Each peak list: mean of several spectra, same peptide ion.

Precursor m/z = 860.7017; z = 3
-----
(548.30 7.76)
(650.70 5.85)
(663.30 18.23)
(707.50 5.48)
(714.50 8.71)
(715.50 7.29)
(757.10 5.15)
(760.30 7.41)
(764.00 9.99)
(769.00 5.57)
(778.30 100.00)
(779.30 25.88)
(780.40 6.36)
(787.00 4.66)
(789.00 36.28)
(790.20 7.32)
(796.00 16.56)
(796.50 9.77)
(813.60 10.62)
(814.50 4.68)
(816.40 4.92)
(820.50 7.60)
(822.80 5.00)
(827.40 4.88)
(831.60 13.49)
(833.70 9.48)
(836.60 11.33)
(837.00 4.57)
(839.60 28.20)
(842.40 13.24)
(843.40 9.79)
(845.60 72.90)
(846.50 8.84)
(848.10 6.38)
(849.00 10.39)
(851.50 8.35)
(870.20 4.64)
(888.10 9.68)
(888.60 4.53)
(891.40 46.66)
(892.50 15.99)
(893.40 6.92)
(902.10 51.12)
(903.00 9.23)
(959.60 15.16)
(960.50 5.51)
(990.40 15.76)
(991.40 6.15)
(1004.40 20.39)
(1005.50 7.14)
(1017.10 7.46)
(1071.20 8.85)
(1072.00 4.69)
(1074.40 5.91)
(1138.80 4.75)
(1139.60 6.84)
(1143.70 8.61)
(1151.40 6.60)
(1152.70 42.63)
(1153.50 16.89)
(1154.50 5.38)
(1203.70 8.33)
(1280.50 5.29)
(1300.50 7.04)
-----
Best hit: YIYGGHVAEYM[+15.9949]EM[+15.9949]LIDDDEER
ID confidence: 99%
Other candidates: none in contention
Mods: oxidation on M11 and oxidation on M13
Bond coverage: 12 of 20
Assigned peaks: 548.30 = y4; 663.30 = y5 +D; 778.30 = y6 +D; 891.40 = y7 +I; 1004.40 = y8 +L; 1151.40 = y9 +M[+15.9949]; 1280.50 = y10 +E; 796.00 = y12++ +YM[+15.9949]; 1071.20 = y18++; 1152.70 = y19++ +Y; 990.40 = b9; 1300.50 = b11 +YM[+15.9949]; 650.70 = b11++; 789.00 = b13++ +EM[+15.9949]; 845.60 = b14++ +L; 902.10 = b15++ +I; 959.60 = b16++ +D; 1017.10 = b17++ +D; 1074.40 = b18++ +D; 1203.70 = b20++ +EE; 760.30 = y6-H2O; 851.50 = y13-H2O++; 1143.70 = y19-H2O++; 836.60 = b14-H2O++; 714.50 = y11++ or y18+++; 779.30 = y6 isotope; 892.50 = y7 isotope; 991.40 = b9 isotope; 1005.50 = y8 isotope

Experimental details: Organism: Schizosaccharomyces pombe. Fragmentation: CID. Low-resolution MS/MS; allow 0.5 m/z on fragment masses.